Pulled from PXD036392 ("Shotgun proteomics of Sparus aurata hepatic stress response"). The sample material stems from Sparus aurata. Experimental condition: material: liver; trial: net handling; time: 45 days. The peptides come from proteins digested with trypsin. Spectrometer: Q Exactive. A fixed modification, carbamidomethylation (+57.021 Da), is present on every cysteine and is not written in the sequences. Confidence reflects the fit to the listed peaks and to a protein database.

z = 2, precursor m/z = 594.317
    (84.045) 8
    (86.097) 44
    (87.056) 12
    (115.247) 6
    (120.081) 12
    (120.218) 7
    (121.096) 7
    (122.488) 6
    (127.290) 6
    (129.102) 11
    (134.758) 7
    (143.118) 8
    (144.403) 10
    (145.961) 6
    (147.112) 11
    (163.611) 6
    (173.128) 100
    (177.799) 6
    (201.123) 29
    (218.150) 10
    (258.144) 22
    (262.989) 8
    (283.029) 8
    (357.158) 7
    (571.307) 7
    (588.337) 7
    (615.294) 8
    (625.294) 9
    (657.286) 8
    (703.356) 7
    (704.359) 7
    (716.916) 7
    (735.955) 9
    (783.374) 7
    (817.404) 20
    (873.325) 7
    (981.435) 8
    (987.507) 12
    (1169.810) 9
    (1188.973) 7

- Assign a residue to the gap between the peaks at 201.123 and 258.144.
  The gap is 57.021, which matches glycine (G), residue mass 57.021.

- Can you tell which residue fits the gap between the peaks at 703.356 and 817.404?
  For a gap of 114.048, the match is asparagine (N), with residue mass 114.043.

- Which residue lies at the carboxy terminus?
  It is lysine (K).

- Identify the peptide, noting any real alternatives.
  SLGLNDQEIAK (0.99)

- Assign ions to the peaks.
  147.112 [y1]; 218.150 [y2]; 588.337 [y5]; 703.356 [y6]; 817.404 [y7]; 987.507 [y9]; 201.123 [b2]; 258.144 [b3]; 129.102 [y1-H2O]; 571.307 [y5-NH3]; 173.128 [a2]; 84.045 [imm. E-H2O]; 86.097 [imm. L/I]; 87.056 [imm. N]

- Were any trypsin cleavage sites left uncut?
  Zero.

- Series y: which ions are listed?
  y1, y2, y5, y6, y7 and y9.

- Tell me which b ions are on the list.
  b2 and b3.

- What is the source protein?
  Leucine--tRNA ligase, cytoplasmic (LARS1, A0A671UWT6), residues 166 to 176.